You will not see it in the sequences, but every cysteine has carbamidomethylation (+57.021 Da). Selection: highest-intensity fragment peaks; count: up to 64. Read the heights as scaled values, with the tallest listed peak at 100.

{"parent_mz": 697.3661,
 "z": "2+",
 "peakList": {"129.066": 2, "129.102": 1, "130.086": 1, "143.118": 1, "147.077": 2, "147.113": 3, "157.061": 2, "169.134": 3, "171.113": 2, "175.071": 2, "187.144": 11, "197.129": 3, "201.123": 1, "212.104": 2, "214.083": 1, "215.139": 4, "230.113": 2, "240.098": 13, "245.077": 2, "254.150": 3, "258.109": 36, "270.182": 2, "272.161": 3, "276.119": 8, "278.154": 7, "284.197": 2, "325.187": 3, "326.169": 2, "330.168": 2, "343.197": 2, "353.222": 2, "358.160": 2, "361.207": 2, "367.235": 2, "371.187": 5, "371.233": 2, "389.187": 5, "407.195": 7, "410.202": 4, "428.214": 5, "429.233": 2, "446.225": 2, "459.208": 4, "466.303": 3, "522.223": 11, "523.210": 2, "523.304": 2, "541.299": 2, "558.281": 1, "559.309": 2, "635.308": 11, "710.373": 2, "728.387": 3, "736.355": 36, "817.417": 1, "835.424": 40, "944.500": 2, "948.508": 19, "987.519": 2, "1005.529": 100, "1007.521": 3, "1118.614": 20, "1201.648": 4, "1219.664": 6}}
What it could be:
  SSTIGLVTLDEMK (confidence 99%)
Molecular formula: C59H104N14O22S
Monoisotopic mass: 1392.7170 Da
Bond coverage: 11 of 12
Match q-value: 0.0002
Neutral mass: 1392.718 Da
Order not shown by the fragments: none
Peak identities: 1005.529 -> y(9), 835.424 -> y(7), 258.109 -> b(3)-H2O, 736.355 -> y(6), 1118.614 -> y(10), 948.508 -> y(8), 522.223 -> y(4), 635.308 -> y(5), 187.144 -> internal TI-CO, 276.119 -> b(3), 278.154 -> y(2), 407.195 -> y(3), 1219.664 -> y(11), 389.187 -> y(3)-H2O, 428.214 -> b(5)-H2O, 1201.648 -> y(11)-H2O, 459.208 -> internal TLDE, 215.139 -> internal TI, 272.161 -> internal TIG, 147.113 -> y(1), 254.150 -> internal TIG-H2O, 197.129 -> internal TI-H2O, 147.077 -> a(2), 245.077 -> internal DE, 330.168 -> internal TLD, 175.071 -> b(2), 541.299 -> b(6)-H2O, 446.225 -> b(5), 559.309 -> b(6), 270.182 -> internal GLV, 429.233 -> internal VTLD, 171.113 -> internal IG, 284.197 -> internal IGL, 157.061 -> b(2)-H2O, 358.160 -> internal LDE, 817.417 -> y(7)-H2O, 201.123 -> internal VT, 143.118 -> internal IG-CO, 129.102 -> y(1)-H2O, 130.086 -> y(1)-NH3

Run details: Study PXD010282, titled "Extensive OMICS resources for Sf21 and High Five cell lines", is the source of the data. Species listed for the study: Spodoptera frugiperda and Trichoplusia ni. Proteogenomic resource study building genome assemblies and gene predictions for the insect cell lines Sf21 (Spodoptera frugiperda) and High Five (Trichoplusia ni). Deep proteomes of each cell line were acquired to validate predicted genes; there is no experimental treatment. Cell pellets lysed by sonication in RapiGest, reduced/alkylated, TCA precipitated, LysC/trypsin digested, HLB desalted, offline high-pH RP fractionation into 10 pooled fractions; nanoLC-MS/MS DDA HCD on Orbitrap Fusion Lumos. Sample details: strain: High Five; material: cells; extract: tryptic peptides, high pH reversed-phase prefractionated; method: MaxQuant Andromeda peak list, HCD FTMS. Enzyme used for proteolysis: trypsin. These are deconvoluted peaks, so an ion of higher charge, the precursor included, can appear at its 1+ m/z.